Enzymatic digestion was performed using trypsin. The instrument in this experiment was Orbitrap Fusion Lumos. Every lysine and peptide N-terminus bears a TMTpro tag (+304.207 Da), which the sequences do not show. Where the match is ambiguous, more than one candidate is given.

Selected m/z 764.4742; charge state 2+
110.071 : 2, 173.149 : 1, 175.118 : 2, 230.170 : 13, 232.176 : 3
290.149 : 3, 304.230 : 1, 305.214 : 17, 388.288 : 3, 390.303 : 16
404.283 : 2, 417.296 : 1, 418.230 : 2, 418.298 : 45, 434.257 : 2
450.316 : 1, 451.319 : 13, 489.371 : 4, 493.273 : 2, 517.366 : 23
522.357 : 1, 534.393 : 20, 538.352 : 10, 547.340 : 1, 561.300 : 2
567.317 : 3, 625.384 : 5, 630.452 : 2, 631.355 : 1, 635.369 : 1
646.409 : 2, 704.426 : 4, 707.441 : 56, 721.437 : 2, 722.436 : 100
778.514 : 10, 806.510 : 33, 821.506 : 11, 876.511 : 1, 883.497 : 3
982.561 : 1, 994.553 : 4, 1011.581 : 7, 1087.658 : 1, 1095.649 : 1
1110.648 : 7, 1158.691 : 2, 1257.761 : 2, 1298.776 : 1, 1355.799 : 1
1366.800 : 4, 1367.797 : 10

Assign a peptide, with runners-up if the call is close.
{"LVW[Trp->Kynurenin]VPSSK": "90%"}

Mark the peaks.
* 290.15 = int. VW[Trp->Kynurenin]
* 305.21 = whole tag
* 390.30 = a1+
* 418.30 = b1+
* 451.32 = y1+
* 489.37 = a2+
* 517.37 = b2+
* 538.35 = y2+
* 625.38 = y3+
* 704.43 = y4-H2O+
* 707.44 = b3+
* 722.44 = y4+
* 778.51 = a4+
* 806.51 = b4+
* 821.51 = y5+
* 994.55 = y6-NH3+
* 1011.58 = y6+
* 1110.65 = y7+

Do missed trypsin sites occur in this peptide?
No.

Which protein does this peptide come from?
Myosin-9 (Myh9, Q8VDD5), residues 31 to 38.

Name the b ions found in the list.
b1, b2, b3 and b4.